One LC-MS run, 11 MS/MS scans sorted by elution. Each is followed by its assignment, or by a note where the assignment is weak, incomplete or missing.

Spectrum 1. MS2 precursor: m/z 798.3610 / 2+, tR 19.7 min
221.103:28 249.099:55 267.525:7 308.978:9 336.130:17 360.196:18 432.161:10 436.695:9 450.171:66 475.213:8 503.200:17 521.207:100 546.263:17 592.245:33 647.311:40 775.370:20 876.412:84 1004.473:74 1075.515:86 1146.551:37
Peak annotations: none made
Matches: no reliable match

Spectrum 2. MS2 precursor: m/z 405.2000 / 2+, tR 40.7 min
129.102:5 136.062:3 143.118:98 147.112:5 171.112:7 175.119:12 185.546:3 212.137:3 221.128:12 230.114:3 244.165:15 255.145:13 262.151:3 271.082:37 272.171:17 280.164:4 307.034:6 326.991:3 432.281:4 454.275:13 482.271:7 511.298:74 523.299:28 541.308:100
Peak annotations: none made
Matches: unknown

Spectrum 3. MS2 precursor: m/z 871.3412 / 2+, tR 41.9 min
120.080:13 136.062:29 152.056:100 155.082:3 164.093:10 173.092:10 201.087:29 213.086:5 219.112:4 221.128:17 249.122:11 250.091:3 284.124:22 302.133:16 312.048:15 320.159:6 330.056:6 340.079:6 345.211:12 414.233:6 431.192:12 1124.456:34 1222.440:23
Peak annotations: 1124.456 = y10-H3PO4, 201.087 = b2, 1222.440 = y10, 284.124 = b3-H2O, 221.128 = int(TF-CO), 302.133 = b3, 120.080 = imm F, 345.211 = y3, 431.192 = b4-H2O, 249.122 = int(TF), 173.092 = a2, 320.159 = int(TFA), 414.233 = y4-H3PO4, 219.112 = int(FA)
Matches: {"AETFAGYDC[+57.0215]TNS[+79.9663]PTK": 0.85}

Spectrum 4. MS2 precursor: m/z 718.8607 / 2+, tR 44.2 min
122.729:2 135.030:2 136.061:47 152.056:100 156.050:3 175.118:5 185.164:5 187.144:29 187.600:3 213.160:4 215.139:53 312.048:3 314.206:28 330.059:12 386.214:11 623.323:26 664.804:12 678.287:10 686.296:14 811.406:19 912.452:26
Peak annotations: 215.139 = b2, 187.144 = a2, 314.206 = b3, 912.452 = y9-H3PO4, 623.323 = y6-H3PO4, 811.406 = y8-H3PO4, 386.214 = y3, 185.164 = int(LV-CO), 175.118 = y1, 213.160 = int(LV)
Matches: {"TLVITSTPAS[+79.9663]PNR": 0.90, "TLVITST[+79.9663]PASPNR": 0.05}

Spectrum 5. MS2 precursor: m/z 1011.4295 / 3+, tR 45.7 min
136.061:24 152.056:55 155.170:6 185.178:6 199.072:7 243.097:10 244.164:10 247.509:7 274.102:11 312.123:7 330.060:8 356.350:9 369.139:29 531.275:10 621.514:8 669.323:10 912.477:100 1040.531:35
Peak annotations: 912.477 = y10, 1040.531 = y12, 369.139 = b4-H3PO4, 274.102 = int(GES), 531.275 = y5, 243.097 = b2, 244.164 = y2, 312.123 = b3-H3PO4
Matches: {"[+42.0106]-AES[+79.9663]GESGGPPGSQDSAAGAEGAGAPAAAASAEPK": 0.35, "[+42.0106]-AESGESGGPPGSQDS[+79.9663]AAGAEGAGAPAAAASAEPK": 0.10, "[+42.0106]-AESGESGGPPGS[+79.9663]QDSAAGAEGAGAPAAAASAEPK": 0.10, "[+42.0106]-AESGES[+79.9663]GGPPGSQDSAAGAEGAGAPAAAASAEPK": 0.05}

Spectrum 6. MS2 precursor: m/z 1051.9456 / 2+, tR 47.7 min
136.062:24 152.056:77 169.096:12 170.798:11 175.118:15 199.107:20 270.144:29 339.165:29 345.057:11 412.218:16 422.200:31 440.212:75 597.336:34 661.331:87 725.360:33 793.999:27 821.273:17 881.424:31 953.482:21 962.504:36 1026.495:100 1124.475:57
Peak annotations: 1026.495 = y9-H3PO4, 661.331 = y5, 440.212 = b5-H3PO4, 1124.475 = y9, 597.336 = y5-CH4SO, 881.424 = b10-H3PO4, 270.144 = b3, 339.165 = b4-H3PO4, 199.107 = b2, 175.118 = y1, 169.096 = int(PA)
Matches: {"TPAS[+79.9663]TPVSGTPQAS[+79.9663]PM[+15.9949]IER": 0.45, "TPAST[+79.9663]PVSGTPQAS[+79.9663]PM[+15.9949]IER": 0.25, "TPASTPVS[+79.9663]GTPQAS[+79.9663]PM[+15.9949]IER": 0.15}

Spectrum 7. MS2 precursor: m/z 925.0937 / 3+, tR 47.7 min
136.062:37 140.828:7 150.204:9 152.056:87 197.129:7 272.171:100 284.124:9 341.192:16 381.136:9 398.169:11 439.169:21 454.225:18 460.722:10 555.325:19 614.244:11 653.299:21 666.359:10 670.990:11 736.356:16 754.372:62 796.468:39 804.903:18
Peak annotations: 272.171 = y2, 754.372 = b7, 796.468 = y7-H3PO4, 653.299 = y5, 439.169 = y3, 555.325 = y5-H3PO4, 454.225 = b4, 804.903 = y15-H3PO4^2+, 341.192 = y3-H3PO4, 736.356 = b7-H2O, 398.169 = int(PGEN), 614.244 = int(PGENSE), 284.124 = int(PGE), 197.129 = b2
Matches: {"PVQETQAPESPGENSEQALQTLS[+79.9663]PR": 0.90}

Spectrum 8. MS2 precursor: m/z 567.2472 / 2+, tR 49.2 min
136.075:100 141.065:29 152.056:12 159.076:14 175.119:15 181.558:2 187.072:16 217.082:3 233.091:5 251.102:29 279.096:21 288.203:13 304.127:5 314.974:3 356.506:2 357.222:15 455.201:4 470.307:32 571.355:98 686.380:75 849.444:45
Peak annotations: 136.075 = imm Y, 571.355 = y5-H3PO4, 686.380 = y6-H3PO4, 849.444 = y7-H3PO4, 470.307 = y4-H3PO4, 251.102 = int(DY-CO), 279.096 = int(DY), 187.072 = b2, 175.119 = y1, 357.222 = y3-H3PO4, 159.076 = a2, 288.203 = y2, 455.201 = y3, 217.082 = int(DT)
Matches: {"ADYDTLS[+79.9663]LR": 0.99}

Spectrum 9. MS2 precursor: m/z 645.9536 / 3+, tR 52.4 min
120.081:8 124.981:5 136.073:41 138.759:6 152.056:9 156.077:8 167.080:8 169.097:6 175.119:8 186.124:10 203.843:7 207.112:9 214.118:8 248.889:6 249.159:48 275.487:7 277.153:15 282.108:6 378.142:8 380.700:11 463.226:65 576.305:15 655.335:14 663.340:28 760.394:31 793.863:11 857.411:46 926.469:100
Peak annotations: 926.469 = y10-H3PO4, 463.226 = y5, 249.159 = a2, 136.073 = imm Y, 760.394 = y8, 663.340 = y7, 277.153 = b2, 576.305 = y6, 380.700 = y8^2+, 175.119 = y1, 120.081 = imm F, 169.097 = int(AP)
Matches: {"IYSFTDNAPS[+79.9663]PSIGGSSR": 0.90}

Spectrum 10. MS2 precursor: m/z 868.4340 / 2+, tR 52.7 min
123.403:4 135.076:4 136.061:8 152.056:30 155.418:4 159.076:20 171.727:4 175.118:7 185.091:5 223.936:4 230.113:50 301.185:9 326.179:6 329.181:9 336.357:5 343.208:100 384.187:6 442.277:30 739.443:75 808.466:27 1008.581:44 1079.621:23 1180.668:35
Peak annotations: 343.208 = y3, 739.443 = y7, 230.113 = b3, 1008.581 = y10-H3PO4, 1180.668 = y12-H3PO4, 442.277 = y4, 808.466 = y8-H3PO4, 1079.621 = y11-H3PO4, 159.076 = b2, 301.185 = a4, 329.181 = b4, 175.118 = y1, 326.179 = y3-NH3, 185.091 = int(PS)
Matches: {"SAAVETASLS[+79.9663]PSLVPAR": 0.98}

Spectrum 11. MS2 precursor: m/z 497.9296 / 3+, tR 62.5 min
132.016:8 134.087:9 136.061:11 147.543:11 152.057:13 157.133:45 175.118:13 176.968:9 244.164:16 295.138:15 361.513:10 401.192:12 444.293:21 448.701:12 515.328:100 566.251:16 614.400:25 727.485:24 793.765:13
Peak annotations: 515.328 = y5, 157.133 = a2, 614.400 = y6, 727.485 = y7, 444.293 = y4, 175.118 = y1
Matches: {"ALMGS[+79.9663]PQLVAAVVR": 0.90}

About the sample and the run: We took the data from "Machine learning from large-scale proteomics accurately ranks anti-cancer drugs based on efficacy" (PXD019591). This sample is of Homo sapiens origin. Urea lysis, trypsin digestion, Oasis HLB desalting, TiO2 phosphopeptide enrichment; LC-MS/MS on Dionex UltiMate 3000 with Q Exactive Plus, 60 min gradient, data-dependent HCD acquisition. Experimental condition: material: cancer cell line. Digestion: trypsin. For these measurements the instrument was Q Exactive Plus.